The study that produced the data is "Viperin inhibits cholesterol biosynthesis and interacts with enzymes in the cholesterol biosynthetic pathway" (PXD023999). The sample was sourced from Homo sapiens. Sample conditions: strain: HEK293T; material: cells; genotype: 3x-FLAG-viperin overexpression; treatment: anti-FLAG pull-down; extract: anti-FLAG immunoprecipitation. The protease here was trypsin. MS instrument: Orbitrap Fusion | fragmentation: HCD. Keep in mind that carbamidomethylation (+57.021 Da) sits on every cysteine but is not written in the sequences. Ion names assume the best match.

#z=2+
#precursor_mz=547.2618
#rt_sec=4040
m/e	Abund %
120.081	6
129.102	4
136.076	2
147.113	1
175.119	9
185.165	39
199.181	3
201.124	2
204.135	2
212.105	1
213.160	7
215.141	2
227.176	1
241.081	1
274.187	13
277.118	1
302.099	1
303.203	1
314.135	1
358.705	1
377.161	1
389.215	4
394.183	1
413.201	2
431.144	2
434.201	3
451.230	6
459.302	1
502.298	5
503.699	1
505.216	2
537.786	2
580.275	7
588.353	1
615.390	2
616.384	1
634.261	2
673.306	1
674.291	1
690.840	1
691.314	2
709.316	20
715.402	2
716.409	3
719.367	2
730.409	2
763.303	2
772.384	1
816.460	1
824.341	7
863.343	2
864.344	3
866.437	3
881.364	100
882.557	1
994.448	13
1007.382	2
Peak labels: 175.119 y1 +R | 451.230 y3 +FE | 580.275 y4 +E | 709.316 y5 +E | 824.341 y6 +D | 881.364 y7 +G | 994.448 y8 +I | 213.160 b2 +VI | 434.201 y3-NH3 | 864.344 y7-NH3 | 185.165 a2 | 277.118 int(EF) | 302.099 int(GDE) | 431.144 int(GDEE) | 120.081 immonium F
ID: VIGDEEFER, 99%
Monoisotopic mass: 1092.5088 Da | Precursor error: +0.3 ppm | Share of listed intensity explained: 72% | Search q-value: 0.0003 | Protein's organism: Homo sapiens | Precursor neutral mass: 1092.509 Da | Order taken from the database: F7-E8